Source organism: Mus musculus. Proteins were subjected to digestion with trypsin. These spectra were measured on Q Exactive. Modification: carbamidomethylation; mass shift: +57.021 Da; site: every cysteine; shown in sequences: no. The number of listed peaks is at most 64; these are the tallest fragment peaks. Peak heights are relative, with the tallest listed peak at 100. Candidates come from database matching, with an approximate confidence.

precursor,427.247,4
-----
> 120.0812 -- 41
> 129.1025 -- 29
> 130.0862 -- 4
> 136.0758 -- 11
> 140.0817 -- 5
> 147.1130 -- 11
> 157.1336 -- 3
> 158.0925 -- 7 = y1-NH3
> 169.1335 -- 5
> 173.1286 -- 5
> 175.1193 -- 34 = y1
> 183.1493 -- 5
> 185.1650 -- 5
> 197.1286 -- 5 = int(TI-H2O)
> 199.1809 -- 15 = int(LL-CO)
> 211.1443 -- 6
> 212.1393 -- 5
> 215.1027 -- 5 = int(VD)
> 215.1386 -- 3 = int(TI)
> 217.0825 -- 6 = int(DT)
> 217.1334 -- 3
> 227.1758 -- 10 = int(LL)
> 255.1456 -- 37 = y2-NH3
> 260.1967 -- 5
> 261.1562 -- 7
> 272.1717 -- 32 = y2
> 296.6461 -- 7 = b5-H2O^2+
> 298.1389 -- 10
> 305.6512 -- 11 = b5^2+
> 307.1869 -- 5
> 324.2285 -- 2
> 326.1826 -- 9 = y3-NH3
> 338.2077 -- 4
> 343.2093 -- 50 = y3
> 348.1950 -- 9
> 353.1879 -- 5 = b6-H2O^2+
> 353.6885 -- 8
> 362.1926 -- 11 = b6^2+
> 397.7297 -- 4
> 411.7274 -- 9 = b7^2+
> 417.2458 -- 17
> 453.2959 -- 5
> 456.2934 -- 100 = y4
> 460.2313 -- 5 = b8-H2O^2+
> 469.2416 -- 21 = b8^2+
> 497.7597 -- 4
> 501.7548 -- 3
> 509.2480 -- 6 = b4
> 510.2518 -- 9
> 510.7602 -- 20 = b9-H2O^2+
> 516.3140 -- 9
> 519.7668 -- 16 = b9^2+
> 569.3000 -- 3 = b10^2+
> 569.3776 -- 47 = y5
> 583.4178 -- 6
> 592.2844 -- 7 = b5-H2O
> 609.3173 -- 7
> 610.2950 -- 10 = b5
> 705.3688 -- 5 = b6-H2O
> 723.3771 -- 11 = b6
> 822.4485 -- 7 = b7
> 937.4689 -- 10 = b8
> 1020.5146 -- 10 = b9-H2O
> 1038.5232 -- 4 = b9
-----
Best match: KQDHTIVDTVLLAPR
ID confidence: confident
Alternative assignments: none
Mods: none; Molecular formula: C75H128N22O23; Calculated mass: 1704.9523 Da; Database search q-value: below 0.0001; From protein: Integrin beta-4 (Itgb4, A2A863); Precursor neutral mass: 1704.959 Da